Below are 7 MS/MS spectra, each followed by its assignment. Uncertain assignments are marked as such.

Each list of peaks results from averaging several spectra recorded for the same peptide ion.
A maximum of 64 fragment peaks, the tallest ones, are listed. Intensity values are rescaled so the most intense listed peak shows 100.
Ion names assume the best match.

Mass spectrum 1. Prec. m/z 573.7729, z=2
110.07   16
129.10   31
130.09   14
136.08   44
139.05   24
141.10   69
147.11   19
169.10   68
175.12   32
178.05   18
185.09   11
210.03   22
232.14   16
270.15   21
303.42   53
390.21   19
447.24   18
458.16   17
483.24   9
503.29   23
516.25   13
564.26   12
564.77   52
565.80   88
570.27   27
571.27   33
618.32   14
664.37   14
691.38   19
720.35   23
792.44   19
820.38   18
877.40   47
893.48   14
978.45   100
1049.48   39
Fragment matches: y1 175.12, y4 390.21, y5 503.29, y6 618.32, y8 820.38, y9 877.40, y10 978.45, y11 1049.48, b2 169.10, b3 270.15, y11-H2O++ 516.25, a2 141.10, precursor-H2O++ 564.77
Leading candidate: PATGSDDLGGTR
Confidence: almost certain
Lower-ranked matches: none
Bond coverage: 8 of 11

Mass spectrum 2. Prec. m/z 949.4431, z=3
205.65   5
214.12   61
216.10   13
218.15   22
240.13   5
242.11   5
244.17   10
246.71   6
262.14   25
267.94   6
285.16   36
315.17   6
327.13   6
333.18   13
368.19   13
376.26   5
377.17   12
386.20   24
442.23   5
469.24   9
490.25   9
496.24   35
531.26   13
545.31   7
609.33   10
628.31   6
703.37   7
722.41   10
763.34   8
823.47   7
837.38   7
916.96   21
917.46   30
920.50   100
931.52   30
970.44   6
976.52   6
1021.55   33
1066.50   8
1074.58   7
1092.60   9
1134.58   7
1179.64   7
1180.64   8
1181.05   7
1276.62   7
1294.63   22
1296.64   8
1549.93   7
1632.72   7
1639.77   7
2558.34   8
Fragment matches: y2 218.15, y3 333.18, y4 496.24, y5 609.33, y6 722.41, y8 920.50, y9 1021.55, y10 1092.60, y11 1179.64, b2 214.12, b3 285.16, b4 386.20, y3-H2O 315.17, y10-H2O 1074.58, y19-NH3++ 970.44, b4-H2O 368.19, b5-H2O 531.26, internal PTLIYD 703.37, y11 isotope 1180.64
Leading candidate: NVATYGGNIC[+57.0215]N[+0.9840]GATSADSATPTLIYDAK
Confidence: more likely than not
Lower-ranked matches: NVATYGGN[+0.9840]IC[+57.0215]NGATSADSATPTLIYDAK [less likely]
Source protein: Putative xanthine dehydrogenase FAD-binding subunit XdhB (xdhB, Q46800)

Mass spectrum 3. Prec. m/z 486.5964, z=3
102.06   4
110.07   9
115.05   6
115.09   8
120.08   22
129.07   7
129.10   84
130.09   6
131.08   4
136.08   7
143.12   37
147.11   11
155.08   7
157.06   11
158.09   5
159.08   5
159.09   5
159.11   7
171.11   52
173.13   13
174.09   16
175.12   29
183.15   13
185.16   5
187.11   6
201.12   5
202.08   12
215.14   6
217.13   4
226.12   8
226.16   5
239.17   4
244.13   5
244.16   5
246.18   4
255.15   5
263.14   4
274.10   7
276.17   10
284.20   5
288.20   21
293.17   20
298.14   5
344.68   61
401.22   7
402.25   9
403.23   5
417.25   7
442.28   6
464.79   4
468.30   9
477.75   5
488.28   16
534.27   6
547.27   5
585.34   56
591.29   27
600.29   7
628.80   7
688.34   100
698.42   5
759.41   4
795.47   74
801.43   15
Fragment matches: y1 175.12, y2 288.20, y3 417.25, y4 488.28, y5 585.34, y5++ 293.17, y6 698.42, y7 795.47, b2 202.08, y1-NH3 158.09, a2 174.09, internal SAD 274.10, internal PAE 298.14, E immonium 102.06, F immonium 120.08
Leading candidate: NSADFKPLPAEIR
Confidence: almost certain
Lower-ranked matches: none
Bond coverage: 8 of 12

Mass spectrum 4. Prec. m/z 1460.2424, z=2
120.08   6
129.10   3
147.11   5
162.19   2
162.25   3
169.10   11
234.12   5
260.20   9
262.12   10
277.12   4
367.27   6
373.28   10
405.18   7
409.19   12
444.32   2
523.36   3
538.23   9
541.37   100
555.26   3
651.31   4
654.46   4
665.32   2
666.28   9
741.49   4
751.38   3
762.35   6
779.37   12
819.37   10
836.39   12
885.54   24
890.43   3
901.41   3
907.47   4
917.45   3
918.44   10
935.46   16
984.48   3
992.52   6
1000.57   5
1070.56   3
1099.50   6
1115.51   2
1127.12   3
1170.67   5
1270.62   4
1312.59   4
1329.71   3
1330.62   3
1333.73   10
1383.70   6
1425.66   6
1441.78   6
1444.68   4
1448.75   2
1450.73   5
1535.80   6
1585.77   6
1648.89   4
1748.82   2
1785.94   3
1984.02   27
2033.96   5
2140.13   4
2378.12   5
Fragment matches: y1 147.11, y2 260.20, y3 373.28, y4 444.32, y5 541.37, y6 654.46, y7 741.49, y9 885.54, y10 1000.57, y12 1170.67, y13 1333.73, y14 1448.75, y15 1535.80, y16 1648.89, y17 1785.94, y19 1984.02, y19++ 992.52, y21 2140.13, y21++ 1070.56, y22++ 1127.12, b2 262.12, b3 409.19, b4 538.23, y1-H2O 129.10, b6-H2O 762.35, b7-H2O 819.37, b8-H2O 918.44, a2 234.12, internal PA 169.10, internal FE 277.12, internal PTHLSD 651.31, F immonium 120.08
Leading candidate: NFFEQ[+0.9840]LGVPTHLSDYGLDGSSIPALLK
Confidence: highly likely
Lower-ranked matches: N[+0.9840]FFEQLGVPTHLSDYGLDGSSIPALLK [less likely]
Bond coverage: 21 of 26 | Source protein: NADPH-dependent aldehyde reductase YqhD (yqhD, Q46856)

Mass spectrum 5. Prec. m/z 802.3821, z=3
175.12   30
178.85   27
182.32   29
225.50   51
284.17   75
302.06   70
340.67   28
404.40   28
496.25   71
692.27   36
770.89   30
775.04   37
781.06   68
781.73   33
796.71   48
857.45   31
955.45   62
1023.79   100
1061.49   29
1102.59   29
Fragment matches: y2 284.17, y4 496.25, y9 1102.59, y14++ 857.45, b6 692.27, b16++ 955.45, b18++ 1061.49, precursor-CH4SO+++ 781.06, precursor-NH3+++ 796.71
Leading candidate: M[+15.9949]RESGDIHSHHGWLHLPDHK
Confidence: about even
Lower-ranked matches: none

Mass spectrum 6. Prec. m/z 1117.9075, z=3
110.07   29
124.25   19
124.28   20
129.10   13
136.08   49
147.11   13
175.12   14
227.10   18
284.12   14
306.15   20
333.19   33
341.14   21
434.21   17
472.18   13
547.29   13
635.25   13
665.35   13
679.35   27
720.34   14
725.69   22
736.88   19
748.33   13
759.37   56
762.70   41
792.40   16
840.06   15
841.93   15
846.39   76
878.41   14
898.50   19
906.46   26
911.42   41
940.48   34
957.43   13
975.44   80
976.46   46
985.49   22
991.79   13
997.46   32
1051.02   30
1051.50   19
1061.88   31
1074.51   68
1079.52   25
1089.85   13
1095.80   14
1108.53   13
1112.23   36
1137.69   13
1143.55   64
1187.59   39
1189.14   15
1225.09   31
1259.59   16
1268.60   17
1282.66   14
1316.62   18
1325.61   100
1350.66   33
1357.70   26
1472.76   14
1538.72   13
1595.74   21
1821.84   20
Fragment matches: y1 175.12, y9 1137.69, y16++ 940.48, y20++ 1189.14, y27+++ 1061.88, b3 306.15, b4 434.21, b13 1472.76, b13++ 736.88, precursor-NH3+++ 1112.23, H immonium 110.07, Y immonium 136.08
Leading candidate: PAHQQQVADILRDPEASENDKYVALQFLR
Confidence: highly likely
Lower-ranked matches: none
Bond coverage: 7 of 28 | Source protein: Fumarate hydratase class I, aerobic (fumA, P0AC33)

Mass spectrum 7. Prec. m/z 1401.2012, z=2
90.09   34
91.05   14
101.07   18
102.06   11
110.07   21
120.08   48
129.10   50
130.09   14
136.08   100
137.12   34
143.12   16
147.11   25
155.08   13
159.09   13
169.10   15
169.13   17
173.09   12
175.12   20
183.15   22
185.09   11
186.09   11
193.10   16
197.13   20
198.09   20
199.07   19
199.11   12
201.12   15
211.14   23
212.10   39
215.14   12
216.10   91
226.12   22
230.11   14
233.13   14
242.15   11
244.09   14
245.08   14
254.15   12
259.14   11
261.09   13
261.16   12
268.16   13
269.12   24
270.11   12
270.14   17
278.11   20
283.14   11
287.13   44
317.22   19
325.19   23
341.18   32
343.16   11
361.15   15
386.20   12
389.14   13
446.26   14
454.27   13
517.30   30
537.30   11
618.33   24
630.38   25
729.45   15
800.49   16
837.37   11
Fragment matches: y1 147.11, y3 317.22, y4 446.26, y5 517.30, y6 630.38, y7 729.45, y8 800.49, b2 216.10, b3 287.13, b4 386.20, y1-H2O 129.10, y1-NH3 130.09, b2-H2O 198.09, b2-NH3 199.07, b3-H2O 269.12, b3-NH3 270.11, a3 259.14, internal EGG 244.09, internal GGY 278.11, internal APN 283.14, internal PNL 325.19, internal AVGD 343.16, E immonium 102.06, Y immonium 136.08
Leading candidate: NTAVGDEGGYAPNLGSNAEALAVIAEAVK
Confidence: highly likely
Lower-ranked matches: none
Bond coverage: 10 of 28 | Source protein: Enolase (eno, P0A6P9)

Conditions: Sample: Escherichia coli. The method of fragmentation was HCD.